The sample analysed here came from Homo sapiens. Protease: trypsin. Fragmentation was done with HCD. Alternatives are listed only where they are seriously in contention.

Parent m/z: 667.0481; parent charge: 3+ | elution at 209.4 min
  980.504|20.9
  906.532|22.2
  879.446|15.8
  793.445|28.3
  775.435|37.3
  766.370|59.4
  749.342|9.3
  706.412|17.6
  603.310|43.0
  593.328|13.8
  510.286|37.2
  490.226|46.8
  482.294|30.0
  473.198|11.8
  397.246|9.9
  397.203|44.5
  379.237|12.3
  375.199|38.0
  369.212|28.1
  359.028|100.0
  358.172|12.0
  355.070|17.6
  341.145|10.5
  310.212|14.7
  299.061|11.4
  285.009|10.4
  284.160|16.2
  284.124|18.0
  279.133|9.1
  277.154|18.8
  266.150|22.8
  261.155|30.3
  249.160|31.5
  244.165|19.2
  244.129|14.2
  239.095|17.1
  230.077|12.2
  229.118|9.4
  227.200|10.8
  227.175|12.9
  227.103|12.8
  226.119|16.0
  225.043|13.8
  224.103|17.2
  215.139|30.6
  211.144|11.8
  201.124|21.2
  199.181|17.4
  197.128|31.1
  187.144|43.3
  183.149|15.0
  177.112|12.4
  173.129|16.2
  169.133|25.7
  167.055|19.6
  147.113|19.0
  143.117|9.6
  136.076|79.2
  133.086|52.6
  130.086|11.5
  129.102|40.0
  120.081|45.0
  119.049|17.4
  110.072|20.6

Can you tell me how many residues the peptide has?
It contains 18 residues.

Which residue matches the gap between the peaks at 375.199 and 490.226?
Measured gap 115.027 versus residue mass 115.027: a match to aspartate (D).

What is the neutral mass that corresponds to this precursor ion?
Evaluating 3 × (m/z − 1.00728) gives 1998.122 Da.

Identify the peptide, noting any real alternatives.
[Acetyl]-LPSGLPVSLLTLYLDNNK (99%)

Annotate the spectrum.
m/z 129.102: y1-H2O
m/z 130.086: y1-NH3
m/z 136.076: imm(Y)
m/z 147.113: y1
m/z 244.129: y2-NH3
m/z 261.155: y2
m/z 266.150: int(PVS-H2O)
m/z 284.160: int(PVS)
m/z 310.212: int(LPV)
m/z 358.172: y3-NH3
m/z 369.212: a4
m/z 375.199: y3
m/z 397.203: b4
m/z 397.246: int(LPVS)
m/z 473.198: y4-NH3
m/z 482.294: a5
m/z 490.226: y4
m/z 510.286: b5
m/z 603.310: y5
m/z 706.412: b7
m/z 749.342: y6-NH3
m/z 766.370: y6
m/z 775.435: b8-H2O
m/z 793.445: b8
m/z 906.532: b9
m/z 980.504: y8

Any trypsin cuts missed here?
Missed sites: 0.

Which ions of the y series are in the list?
y1, y2, y3, y4, y5, y6 and y8.

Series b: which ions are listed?
b4, b5, b7, b8 and b9.